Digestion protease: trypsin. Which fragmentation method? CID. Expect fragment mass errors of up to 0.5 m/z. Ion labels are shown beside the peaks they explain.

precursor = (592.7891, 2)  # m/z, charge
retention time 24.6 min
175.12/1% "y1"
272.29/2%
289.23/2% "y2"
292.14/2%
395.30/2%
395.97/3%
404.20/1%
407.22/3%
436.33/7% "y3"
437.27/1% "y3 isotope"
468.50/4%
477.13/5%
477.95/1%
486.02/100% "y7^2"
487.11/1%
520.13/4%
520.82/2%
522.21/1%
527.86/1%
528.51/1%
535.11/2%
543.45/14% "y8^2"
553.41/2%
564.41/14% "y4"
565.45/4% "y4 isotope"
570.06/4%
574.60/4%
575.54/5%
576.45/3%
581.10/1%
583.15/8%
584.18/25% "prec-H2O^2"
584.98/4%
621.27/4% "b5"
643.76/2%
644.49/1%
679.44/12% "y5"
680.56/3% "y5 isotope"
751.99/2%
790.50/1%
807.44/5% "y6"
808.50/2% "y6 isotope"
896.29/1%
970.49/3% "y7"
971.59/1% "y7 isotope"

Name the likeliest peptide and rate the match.
VDYQDKFNR
How sure: confident, 99%
Next best: none in contention

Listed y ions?
y1, y2, y3, y4, y5, y6, y7 and y8.

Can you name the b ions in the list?
b5.